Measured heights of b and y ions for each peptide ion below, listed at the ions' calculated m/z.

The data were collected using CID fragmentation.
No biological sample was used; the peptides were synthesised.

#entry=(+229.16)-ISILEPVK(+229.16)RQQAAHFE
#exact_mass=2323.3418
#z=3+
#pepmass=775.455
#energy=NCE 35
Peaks
    295.129 <5> <y2>
    343.254 <20> <b1>
    430.286 <18> <b2>
    432.188 <20> <y3>
    503.225 <5> <y4>
    543.370 <23> <b3>
    574.262 <10> <y5>
    656.454 <38> <b4>
    669.942 <12> <b8++>
    672.373 <43> <y9++>
    702.321 <10> <y6>
    721.907 <5> <y10++>
    747.992 <10> <b9++>
    785.497 <75> <b5>
    812.022 <8> <b10++>
    830.379 <10> <y7>
    834.955 <12> <y12++>
    876.051 <20> <b11++>
    882.550 <5> <b6>
    891.497 <23> <y13++>
    911.569 <50> <b12++>
    947.088 <95> <b13++>
    948.039 <30> <y14++>
    981.618 <12> <b7>
    986.480 <10> <y8>
    991.555 <100> <y15++>
    1015.617 <23> <b14++>
    1343.738 <3> <y9>
    1539.859 <5> <y11>

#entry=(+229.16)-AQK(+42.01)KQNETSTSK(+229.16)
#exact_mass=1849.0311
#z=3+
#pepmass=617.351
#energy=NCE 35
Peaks
    188.642 <1> <y1++>
    282.681 <2> <y3++>
    300.189 <2> <b3++>
    301.207 <3> <b1>
    364.237 <9> <b4++>
    376.276 <37> <y1>
    428.266 <16> <b5++>
    429.266 <10> <b2>
    441.243 <2> <y6++>
    463.308 <66> <y2>
    485.288 <27> <b6++>
    498.264 <4> <y7++>
    549.809 <70> <b7++>
    562.293 <7> <y8++>
    564.355 <63> <y3>
    599.371 <87> <b3>
    600.333 <100> <b8++>
    626.341 <11> <y9++>
    643.849 <21> <b9++>
    651.387 <77> <y4>
    694.373 <18> <b10++>
    711.393 <6> <y10++>
    727.466 <22> <b4>
    737.889 <6> <b11++>
    752.435 <84> <y5>
    775.423 <1> <y11++>
    855.525 <8> <b5>
    881.478 <20> <y6>
    969.568 <1> <b6>
    995.521 <15> <y7>
    1123.579 <2> <y8>

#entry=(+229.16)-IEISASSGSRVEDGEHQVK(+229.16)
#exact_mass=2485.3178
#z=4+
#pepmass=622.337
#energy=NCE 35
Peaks
    302.205 <1> <y3++>
    343.254 <2> <b1>
    370.734 <12> <y4++>
    376.276 <26> <y1>
    463.766 <35> <y6++>
    472.297 <4> <b2>
    475.344 <38> <y2>
    475.926 <9> <y10+++>
    504.937 <1> <y11+++>
    521.280 <5> <y7++>
    523.944 <2> <y12+++>
    552.955 <1> <y13+++>
    581.966 <1> <y14+++>
    585.381 <6> <b3>
    603.403 <24> <y3>
    605.645 <5> <y15+++>
    609.338 <5> <b10++>
    628.648 <6> <b16+++>
    634.655 <8> <y16+++>
    635.335 <17> <y9++>
    658.872 <3> <b11++>
    671.334 <58> <b17+++>
    672.413 <10> <b4>
    704.357 <14> <b18+++>
    715.364 <4> <y18+++>
    723.393 <12> <b12++>
    740.462 <2> <y4>
    743.450 <3> <b5>
    780.907 <100> <b13++>
    785.413 <1> <y12++>
    809.418 <7> <b14++>
    830.482 <1> <b6>
    872.445 <2> <y14++>
    873.939 <67> <b15++>
    942.468 <18> <b16++>

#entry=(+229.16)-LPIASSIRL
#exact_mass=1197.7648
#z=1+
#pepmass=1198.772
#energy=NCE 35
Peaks
    343.254 <7> <b1>
    401.287 <2> <y3>
    440.307 <5> <b2>
    488.319 <3> <y4>
    553.391 <17> <b3>
    575.351 <3> <y5>
    624.428 <23> <b4>
    646.388 <3> <y6>
    711.460 <19> <b5>
    759.472 <2> <y7>
    798.492 <27> <b6>
    856.525 <16> <y8>
    911.576 <29> <b7>
    1067.677 <100> <b8>

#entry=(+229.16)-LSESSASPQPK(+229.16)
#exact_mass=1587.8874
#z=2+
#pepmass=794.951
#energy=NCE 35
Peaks
    343.254 <9> <b1>
    376.276 <6> <y1>
    430.286 <7> <b2>
    472.274 <6> <y7++>
    473.328 <100> <y2>
    559.329 <21> <b3>
    601.387 <3> <y3>
    646.361 <13> <b4>
    698.440 <61> <y4>
    733.393 <18> <b5>
    785.472 <31> <y5>
    804.430 <18> <b6>
    856.509 <10> <y6>
    891.462 <58> <b7>
    943.541 <10> <y7>
    988.515 <2> <b8>
    1030.573 <19> <y8>
    1116.573 <56> <b9>
    1159.616 <5> <y9>
    1213.626 <1> <b10>
    1246.648 <18> <y10>